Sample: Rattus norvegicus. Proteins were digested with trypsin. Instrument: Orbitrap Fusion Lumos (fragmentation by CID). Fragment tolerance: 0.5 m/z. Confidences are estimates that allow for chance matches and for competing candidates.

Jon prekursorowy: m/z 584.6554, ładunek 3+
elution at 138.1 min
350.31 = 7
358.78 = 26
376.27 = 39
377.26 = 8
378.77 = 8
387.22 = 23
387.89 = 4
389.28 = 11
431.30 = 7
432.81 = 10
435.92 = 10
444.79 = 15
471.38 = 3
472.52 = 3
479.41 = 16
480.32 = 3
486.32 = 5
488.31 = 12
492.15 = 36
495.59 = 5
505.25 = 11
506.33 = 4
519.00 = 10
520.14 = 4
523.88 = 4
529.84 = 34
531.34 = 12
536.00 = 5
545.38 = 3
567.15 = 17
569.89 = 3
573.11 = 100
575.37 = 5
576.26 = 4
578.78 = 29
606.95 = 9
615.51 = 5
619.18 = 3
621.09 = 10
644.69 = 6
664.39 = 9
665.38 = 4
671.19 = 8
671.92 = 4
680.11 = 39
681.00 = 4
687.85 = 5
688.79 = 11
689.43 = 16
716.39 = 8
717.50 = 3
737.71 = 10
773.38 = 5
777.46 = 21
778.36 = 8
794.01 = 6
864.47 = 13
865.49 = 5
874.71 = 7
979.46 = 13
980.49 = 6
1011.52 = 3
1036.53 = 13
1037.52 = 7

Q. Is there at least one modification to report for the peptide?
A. Yes. To report: a TMT 6/10/11-plex tag on the N-terminus and a TMT 6/10/11-plex tag on K12.

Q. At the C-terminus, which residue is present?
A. The residue is lysine (K).

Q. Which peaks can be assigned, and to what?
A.
680.11  b_11-H2O^2+
376.27  y_1
578.78  parent-H2O^3+
358.78  y_4^2+
387.22  y_5^2+
777.46  b_5
567.15  b_9^2+
479.41  y_7-H2O^2+
444.79  y_6^2+
979.46  b_7
864.47  b_6
1036.53  b_8
488.31  y_7^2+ or y_2-NH3
505.25  y_2
688.79  b_11^2+
432.81  b_6^2+
519.00  b_8^2+
664.39  b_4
778.36  b_5 iso1
377.26  y_1 iso1
716.39  y_4
1037.52  b_8 iso1
980.49  b_7 iso1
865.49  b_6 iso1
773.38  y_5
665.38  b_4 iso1
506.33  y_2 iso1
717.50  y_4 iso1

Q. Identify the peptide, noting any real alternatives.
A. [TMT6plex]-ALSYLSDGPNEK[TMT6plex]
Conf.: 0.99

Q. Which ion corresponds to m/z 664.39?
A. The signal at m/z 664.39 is annotated b_4: the first 4 residues (ALSY), charge 1+.

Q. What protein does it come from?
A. Importin subunit alpha (Kpna6, Q3KR98), residues 280 to 291.